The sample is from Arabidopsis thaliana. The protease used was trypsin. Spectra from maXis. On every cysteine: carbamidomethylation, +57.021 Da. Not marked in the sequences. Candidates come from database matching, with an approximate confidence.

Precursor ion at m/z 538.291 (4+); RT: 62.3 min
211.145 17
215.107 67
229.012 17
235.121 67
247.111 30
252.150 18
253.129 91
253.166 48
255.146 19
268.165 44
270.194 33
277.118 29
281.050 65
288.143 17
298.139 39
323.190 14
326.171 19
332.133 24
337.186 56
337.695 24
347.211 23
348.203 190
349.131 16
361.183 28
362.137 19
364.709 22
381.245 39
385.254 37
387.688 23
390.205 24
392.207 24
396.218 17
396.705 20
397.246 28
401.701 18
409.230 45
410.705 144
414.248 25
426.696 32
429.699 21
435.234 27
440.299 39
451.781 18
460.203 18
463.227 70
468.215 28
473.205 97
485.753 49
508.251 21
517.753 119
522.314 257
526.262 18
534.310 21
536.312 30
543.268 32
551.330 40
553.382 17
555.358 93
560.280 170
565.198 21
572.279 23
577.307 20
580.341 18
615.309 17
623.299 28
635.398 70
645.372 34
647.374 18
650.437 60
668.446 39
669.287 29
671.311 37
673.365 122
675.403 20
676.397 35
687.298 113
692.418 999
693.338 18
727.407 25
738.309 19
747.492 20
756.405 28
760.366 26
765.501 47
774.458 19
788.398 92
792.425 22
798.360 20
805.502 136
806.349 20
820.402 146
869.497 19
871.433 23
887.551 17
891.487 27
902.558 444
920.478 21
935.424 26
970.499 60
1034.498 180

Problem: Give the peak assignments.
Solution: 211.145 -> internal-PL; 235.121 -> y2-H2O; 247.111 -> internal-M[+15.9949]V; 253.129 -> y2; 268.165 -> internal-PLG; 270.194 -> internal-LR; 326.171 -> internal-DPL; 348.203 -> internal-PLH; 362.137 -> internal-M[+15.9949]VD; 387.688 -> b7++; 392.207 -> y3-NH3; 409.230 -> y3; 440.299 -> internal-GILR; 451.781 -> y8++; 463.227 -> internal-DPLH; 473.205 -> internal-PDLM[+15.9949]; 517.753 -> b9++; 522.314 -> y4; 560.280 -> internal-PLHPD; 635.398 -> y5; 650.437 -> internal-PLGILR; 673.365 -> internal-PLHPDL; 687.298 -> internal-PDLM[+15.9949]VD; 692.418 -> y6; 805.502 -> y7; 902.558 -> y8; 970.499 -> b9-CH4SO; 1034.498 -> b9

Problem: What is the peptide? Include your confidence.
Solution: VDPLHPDLM[+15.9949]VDPLGILRPH, 98%

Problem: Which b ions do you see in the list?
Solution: b7 and b9.

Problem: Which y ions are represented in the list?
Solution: y2, y3, y4, y5, y6, y7 and y8.